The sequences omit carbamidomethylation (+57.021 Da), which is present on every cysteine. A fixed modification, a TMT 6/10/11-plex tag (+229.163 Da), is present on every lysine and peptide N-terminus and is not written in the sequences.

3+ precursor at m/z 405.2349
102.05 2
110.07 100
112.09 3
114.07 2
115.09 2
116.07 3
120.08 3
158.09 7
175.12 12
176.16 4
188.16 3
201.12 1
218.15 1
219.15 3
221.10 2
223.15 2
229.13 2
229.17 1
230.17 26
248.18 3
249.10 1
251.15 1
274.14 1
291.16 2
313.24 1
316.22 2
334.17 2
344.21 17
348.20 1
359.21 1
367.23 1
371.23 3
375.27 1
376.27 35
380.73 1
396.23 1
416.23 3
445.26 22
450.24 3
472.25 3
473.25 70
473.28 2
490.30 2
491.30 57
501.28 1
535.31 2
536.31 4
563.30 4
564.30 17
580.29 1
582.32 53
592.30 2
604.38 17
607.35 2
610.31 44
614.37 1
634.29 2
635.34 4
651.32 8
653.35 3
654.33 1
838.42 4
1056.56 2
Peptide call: HAGDIDK
Conf.: probable
Close rivals: none in contention
Mods: only the fixed ones; Molecular formula: C47[13C]8H90N12[15N]2O16; Theoretical neutral mass: 1212.6868 Da; Mass error: -3.3 ppm; Explained intensity: 58%; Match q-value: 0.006; Protein: N-alpha-acetyltransferase 15, NatA auxiliary subunit (NEMVEDRAFT_v1g107042, A7S752); Position in protein: 418-424; Taxon: Nematostella vectensis; Residues whose order the peaks leave open: A2-D4
Identified fragments: 376.27 (y1), 491.30 (y2), 604.38 (y3), 367.23 (b1), 610.31 (b4), 838.42 (b6), 592.30 (b4-H2O), 582.32 (a4), 607.35 (prec^2), 110.07 (imm H), 230.17 (cleaved tag)

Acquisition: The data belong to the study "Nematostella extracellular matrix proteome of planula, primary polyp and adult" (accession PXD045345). The sample under study is from Nematostella vectensis. The sample: material: decellularized mesoglea (extracellular matrix). The protease here was trypsin. The mass spectrometer was Q Exactive.